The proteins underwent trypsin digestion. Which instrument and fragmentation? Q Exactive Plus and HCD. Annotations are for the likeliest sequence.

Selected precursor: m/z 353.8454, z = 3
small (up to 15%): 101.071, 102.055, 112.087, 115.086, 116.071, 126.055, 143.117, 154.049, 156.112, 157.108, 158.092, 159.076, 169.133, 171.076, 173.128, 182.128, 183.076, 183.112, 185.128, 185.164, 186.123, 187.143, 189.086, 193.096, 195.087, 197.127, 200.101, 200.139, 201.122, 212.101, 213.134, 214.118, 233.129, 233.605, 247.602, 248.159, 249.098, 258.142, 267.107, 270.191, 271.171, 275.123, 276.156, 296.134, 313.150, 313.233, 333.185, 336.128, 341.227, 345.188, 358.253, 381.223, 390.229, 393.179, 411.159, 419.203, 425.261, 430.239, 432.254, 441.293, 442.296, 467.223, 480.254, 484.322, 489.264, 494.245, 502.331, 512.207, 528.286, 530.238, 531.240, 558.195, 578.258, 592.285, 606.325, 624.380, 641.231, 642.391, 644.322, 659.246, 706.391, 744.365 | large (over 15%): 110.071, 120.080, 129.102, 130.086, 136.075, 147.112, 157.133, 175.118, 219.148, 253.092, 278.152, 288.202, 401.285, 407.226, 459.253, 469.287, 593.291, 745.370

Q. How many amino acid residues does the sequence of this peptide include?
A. Number of residues: 9.

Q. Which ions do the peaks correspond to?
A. 102.055 (imm(E)) | 110.071 (imm(H)) | 112.087 (imm(R-NH3)) | 157.108 (y_1-H2O) | 158.092 (y_1-NH3) | 175.118 (y_1) | 189.086 (a_2) | 270.191 (y_2-H2O) | 288.202 (y_2) | 336.128 (b_3-H2O) | 345.188 (y_6-NH3²⁺) | 401.285 (y_3) | 411.159 (b_4) | 484.322 (y_4-H2O) | 502.331 (y_4) | 558.195 (b_5) | 641.231 (b_6-H2O) | 642.391 (y_6-CH4SO) | 659.246 (b_6) | 706.391 (y_6)

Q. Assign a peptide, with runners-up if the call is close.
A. SEHGM(ox)TLLR, 99%

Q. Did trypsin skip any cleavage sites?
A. It has none.

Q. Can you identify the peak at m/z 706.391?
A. m/z 706.391 represents y_6, namely the last 6 residues (GMTLLR), charge 1+.

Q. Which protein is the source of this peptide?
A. Bifunctional protein HldE (hldE, A5F5J2), residues 233 to 241.

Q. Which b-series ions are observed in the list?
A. b4, b5 and b6.